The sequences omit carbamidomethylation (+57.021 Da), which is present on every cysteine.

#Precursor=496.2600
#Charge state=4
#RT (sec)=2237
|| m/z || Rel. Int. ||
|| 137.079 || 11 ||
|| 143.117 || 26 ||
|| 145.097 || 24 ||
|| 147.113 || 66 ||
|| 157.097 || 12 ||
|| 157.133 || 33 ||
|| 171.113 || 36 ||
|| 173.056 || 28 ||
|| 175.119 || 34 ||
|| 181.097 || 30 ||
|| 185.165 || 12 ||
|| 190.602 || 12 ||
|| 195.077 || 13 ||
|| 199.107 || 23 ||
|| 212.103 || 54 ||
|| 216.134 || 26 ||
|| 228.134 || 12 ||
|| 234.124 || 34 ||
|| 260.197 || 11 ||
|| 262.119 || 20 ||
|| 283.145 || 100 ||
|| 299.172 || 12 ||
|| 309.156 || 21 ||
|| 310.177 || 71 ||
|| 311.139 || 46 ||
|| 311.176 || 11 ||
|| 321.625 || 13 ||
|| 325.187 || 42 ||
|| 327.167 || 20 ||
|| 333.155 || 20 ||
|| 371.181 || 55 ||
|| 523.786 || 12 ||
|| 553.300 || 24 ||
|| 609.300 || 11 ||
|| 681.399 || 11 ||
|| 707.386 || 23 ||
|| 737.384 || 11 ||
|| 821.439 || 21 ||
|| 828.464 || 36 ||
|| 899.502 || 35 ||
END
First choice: YFPTQALNFAFKDKYK picked at isotope +1, probability 0.65 / YFPTQ(deam)ALNFAFKDKYK, probability 0.15 / YFPTQALN(deam)FAFKDKYK, probability 0.10
Peak annotations, assuming the first: y1+ = 147.113, a2+ = 283.145, int. ALN = 299.172, int. PTQ-H2O = 309.156, y2+ = 310.177, b2+ = 311.139, int. PTQ = 327.167, int. NFA = 333.155, y8++ = 523.786, y4+ = 553.300, y5+ = 681.399, y6+ = 828.464, y7+ = 899.502

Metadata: Sample origin: Homo sapiens. Peptides were generated by digestion with trypsin. Spectra were acquired by HCD fragmentation.